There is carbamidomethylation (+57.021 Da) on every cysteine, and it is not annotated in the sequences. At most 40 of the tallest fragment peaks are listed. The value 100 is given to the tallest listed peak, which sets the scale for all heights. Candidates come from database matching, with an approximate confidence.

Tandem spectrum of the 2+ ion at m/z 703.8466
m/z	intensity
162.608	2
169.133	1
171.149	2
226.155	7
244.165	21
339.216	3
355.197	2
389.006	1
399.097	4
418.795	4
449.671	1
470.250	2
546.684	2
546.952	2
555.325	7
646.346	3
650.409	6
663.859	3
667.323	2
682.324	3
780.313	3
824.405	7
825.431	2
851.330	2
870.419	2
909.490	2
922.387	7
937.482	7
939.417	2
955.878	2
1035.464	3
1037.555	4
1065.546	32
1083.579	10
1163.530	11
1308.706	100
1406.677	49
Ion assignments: 244.165 [y2], 780.313 [b6], 922.387 [b8], 1035.464 [b9], 1163.530 [b10], 226.155 [y2-H2O], 355.197 [y3-NH3], 339.216 [b3-H3PO4], 470.250 [b4-H3PO4], 824.405 [b8-H3PO4], 1065.546 [b10-H3PO4]
Sequences that fit:
1) RLS(ph)MPDAALQPK (0.99)
PTMs: phosphorylation on S3
Chemical formula: C57H100N17O20PS
Theoretical neutral mass: 1405.6789 Da
Share of listed intensity explained: 30%
Cleavages seen: 4 of 11
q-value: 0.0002
Protein match: Protocadherin gamma-C3 (LOC113093105, A0A6P6P1F8)
Position in protein: 825-836
Measured neutral mass: 1405.679 Da
Residues the ladder does not order: R1-D6, P11-K12

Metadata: Taxon: Carassius carassius. The sample: material: brain; extract: phosphopeptides (TiO2 enrichment). Enzyme used for proteolysis: trypsin. Data were collected on Q Exactive.